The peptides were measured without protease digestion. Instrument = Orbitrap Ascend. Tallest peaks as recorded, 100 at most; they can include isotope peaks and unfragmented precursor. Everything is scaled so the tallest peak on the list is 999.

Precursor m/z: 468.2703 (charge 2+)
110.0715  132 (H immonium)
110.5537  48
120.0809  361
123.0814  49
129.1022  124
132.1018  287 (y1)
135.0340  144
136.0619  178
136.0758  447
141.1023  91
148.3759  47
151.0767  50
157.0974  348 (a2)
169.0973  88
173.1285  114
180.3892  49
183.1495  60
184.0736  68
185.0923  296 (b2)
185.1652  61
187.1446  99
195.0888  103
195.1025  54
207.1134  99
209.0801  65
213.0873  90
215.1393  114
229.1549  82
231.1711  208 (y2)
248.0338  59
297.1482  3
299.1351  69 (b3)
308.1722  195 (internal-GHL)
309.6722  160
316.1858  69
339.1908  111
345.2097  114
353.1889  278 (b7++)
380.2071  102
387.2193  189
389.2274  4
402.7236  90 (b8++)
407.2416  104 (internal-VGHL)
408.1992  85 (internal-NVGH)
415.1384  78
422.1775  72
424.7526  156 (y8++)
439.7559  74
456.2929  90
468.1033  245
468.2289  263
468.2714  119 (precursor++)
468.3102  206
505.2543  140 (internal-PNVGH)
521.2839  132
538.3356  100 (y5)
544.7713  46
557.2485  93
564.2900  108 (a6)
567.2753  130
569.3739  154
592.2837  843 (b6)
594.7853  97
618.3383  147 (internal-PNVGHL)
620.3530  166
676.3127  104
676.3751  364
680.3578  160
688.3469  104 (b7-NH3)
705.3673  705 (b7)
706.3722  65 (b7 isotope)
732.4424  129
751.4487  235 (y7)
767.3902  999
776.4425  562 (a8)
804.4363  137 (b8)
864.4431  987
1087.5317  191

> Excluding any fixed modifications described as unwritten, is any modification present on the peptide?
No, none to report.

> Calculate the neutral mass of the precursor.
Taking the proton mass 1.00728 off the m/z and then multiplying by 2 gives 934.526 Da.

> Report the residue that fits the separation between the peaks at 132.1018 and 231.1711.
It works out to 99.0693, which fits valine (V) (residue mass 99.0684).

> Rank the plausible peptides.
SPNVGHLVL, secure

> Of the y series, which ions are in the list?
y1, y2, y5, y7 and y8.